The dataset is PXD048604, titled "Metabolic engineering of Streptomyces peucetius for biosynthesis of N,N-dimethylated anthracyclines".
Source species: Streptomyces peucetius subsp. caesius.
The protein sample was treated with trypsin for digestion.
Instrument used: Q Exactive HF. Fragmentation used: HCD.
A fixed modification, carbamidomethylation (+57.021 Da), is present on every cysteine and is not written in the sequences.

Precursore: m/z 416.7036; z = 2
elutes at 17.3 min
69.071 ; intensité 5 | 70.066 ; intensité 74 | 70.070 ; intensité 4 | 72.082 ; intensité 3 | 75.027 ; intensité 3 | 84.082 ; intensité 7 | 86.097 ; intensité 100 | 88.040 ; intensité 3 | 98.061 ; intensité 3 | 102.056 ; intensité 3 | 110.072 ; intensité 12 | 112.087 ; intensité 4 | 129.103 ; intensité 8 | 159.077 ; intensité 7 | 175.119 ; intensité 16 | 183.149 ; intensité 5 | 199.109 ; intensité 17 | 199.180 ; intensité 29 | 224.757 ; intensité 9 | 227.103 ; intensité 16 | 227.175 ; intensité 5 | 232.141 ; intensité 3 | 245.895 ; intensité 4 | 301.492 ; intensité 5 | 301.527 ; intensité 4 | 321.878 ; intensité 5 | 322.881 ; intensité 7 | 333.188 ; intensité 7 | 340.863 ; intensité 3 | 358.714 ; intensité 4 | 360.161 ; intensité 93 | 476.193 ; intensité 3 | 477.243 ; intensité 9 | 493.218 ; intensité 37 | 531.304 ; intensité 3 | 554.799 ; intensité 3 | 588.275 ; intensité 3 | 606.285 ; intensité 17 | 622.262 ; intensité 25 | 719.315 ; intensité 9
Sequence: IPECTGR (confident)
Modifications: only the fixed ones; Calculated monoisotopic mass: 831.3909 Da; Precursor mass error: +2.1 ppm; Explained intensity: 72%; Cleavages seen: 6 of 6; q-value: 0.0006; Species: Streptomyces peucetius; Precursor neutral mass: 831.393 Da
Fragment annotation:
mz,ion
86.097,imm. L/I
360.161,y6++
70.066,imm. P
493.218,y4+
622.262,y5+
199.109,internal PE-CO
227.103,internal PE
175.119,y1+
719.315,y6+
333.188,y3+
159.077,internal TG
183.149,a2+
112.087,imm. R-NH3
232.141,y2+
102.056,imm. E
476.193,y4-NH3+